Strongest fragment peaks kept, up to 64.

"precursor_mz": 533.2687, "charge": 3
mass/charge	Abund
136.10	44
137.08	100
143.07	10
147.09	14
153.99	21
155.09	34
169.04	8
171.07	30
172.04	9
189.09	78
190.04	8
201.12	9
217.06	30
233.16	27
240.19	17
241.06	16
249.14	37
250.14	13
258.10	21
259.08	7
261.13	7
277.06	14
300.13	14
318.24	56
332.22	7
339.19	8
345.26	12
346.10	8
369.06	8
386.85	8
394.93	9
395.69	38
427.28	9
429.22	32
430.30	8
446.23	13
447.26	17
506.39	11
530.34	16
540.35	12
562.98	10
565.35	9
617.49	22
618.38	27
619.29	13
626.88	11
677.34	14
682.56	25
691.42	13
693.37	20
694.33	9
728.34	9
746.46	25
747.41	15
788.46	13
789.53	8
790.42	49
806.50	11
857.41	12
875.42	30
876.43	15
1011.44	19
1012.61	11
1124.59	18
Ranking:
  SEEQLK[Label:13C(6)15N(2)]EEGIEYK[Label:13C(6)15N(2)]: 99%
Modified residues: a heavy SILAC label on K6 and a heavy SILAC label on K13
Intensity explained: 49%
Bonds covered: 9 of 12
Protein match: Dihydrolipoyl dehydrogenase, mitochondrial (DLD, P09622)
Residues: 405-417
Protein's organism: Homo sapiens
Neutral mass: 1596.784 Da
Stretches of unproven order: S1-E2, E8-I10
Peak labels:
155.09 y(1)
318.24 y(2)
447.26 y(3)
746.46 y(6)
875.42 y(7)
1011.44 y(8)
506.39 y(8)^2
1124.59 y(9)
562.98 y(9)^2
626.88 y(10)^2
691.42 y(11)^2
217.06 b(2)
137.08 y(1)-H2O
300.13 y(2)-H2O
728.34 y(6)-H2O
857.41 y(7)-H2O
189.09 a(2)
446.23 a(4)
429.22 y(3)-H2O or y(7)-H2O^2
136.10 Y immonium
747.41 y(6) isotope
876.43 y(7) isotope
1012.61 y(8) isotope

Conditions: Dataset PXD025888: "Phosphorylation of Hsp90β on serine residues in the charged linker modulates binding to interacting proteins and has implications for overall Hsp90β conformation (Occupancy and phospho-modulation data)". This one is from Homo sapiens. Instrument | Orbitrap Fusion. Expect fragment mass errors of up to 0.5 m/z.